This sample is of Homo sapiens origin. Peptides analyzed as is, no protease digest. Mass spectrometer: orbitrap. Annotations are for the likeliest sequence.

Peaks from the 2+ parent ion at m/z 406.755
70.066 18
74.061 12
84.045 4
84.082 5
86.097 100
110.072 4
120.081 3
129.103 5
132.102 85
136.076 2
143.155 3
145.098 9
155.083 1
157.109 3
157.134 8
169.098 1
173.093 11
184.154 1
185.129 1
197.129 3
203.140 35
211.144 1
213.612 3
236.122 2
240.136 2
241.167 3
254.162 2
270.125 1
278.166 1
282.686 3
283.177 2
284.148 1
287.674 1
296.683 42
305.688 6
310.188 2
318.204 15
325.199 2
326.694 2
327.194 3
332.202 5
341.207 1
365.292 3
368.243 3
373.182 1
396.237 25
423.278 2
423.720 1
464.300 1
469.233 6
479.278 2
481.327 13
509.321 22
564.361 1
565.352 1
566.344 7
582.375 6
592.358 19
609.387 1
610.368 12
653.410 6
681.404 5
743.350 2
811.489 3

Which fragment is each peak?
70.066 (imm(P)); 74.061 (imm(T)); 86.097 (imm(L/I)); 132.102 (y1); 145.098 (int TA-CO); 155.083 (int TA-H2O); 169.098 (int PA); 173.093 (int TA); 185.129 (y2-H2O); 203.140 (y2); 240.136 (int PAA); 254.162 (b2); 296.683 (b6-H2O^2); 305.688 (b6^2); 325.199 (b3); 332.202 (b7-H2O^2); 341.207 (b7^2); 368.243 (a4); 396.237 (b4); 481.327 (a5); 509.321 (b5); 582.375 (a6); 592.358 (b6-H2O); 610.368 (b6); 653.410 (a7); 681.404 (b7)

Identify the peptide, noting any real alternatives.
RPAALTAL - 0.98

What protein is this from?
Thioredoxin domain-containing protein 5 (TXNDC5, Q8NBS9), residues 14 to 21.